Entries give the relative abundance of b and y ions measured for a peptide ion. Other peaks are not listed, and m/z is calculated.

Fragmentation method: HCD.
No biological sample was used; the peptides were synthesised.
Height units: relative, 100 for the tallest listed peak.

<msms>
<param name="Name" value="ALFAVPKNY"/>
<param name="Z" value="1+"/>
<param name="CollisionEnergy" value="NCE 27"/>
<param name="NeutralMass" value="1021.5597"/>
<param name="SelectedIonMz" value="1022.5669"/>
<Mz>185.128 296.124 332.197 403.234 424.219 502.302 521.272 599.355 620.340 691.377 727.450 838.446 841.493</Mz>
<abundance>1 4 13 28 4 7 100 1 6 3 1 2 5</abundance>
<ann>"b2" "y2" "b3" "b4" "y3" "b5" "y4" "b6" "y5" "y6" "b7" "y7" "b8"</ann>
</msms>

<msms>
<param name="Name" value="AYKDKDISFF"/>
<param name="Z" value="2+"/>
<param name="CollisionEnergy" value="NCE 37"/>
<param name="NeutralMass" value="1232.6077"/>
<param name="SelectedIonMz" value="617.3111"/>
<Mz>166.086 235.108 313.155 361.179 363.203 478.230 606.325 721.352 756.393 834.436 871.420 921.468 999.515</Mz>
<abundance>100 41 55 7 5 31 13 26 5 35 8 18 22</abundance>
<ann>"y1" "b2" "y2" "b6++" "b3" "b4" "b5" "b6" "y6" "b7" "y7" "b8" "y8"</ann>
</msms>

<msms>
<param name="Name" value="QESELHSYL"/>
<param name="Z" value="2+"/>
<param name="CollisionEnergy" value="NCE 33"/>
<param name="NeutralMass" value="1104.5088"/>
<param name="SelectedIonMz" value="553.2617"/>
<Mz>132.102 258.108 295.165 362.667 381.195 382.197 406.183 424.711 474.183 487.714 519.256 587.267 632.340 724.326 761.383 811.358 848.415 974.421 977.457</Mz>
<abundance>100 29 57 14 4 9 8 3 4 22 82 5 54 6 19 21 75 3 11</abundance>
<ann>"y1" "b2" "y2" "b6++" "y6++" "y3" "b7++" "y7++" "b4" "b8++" "y4" "b5" "y5" "b6" "y6" "b7" "y7" "b8" "y8"</ann>
</msms>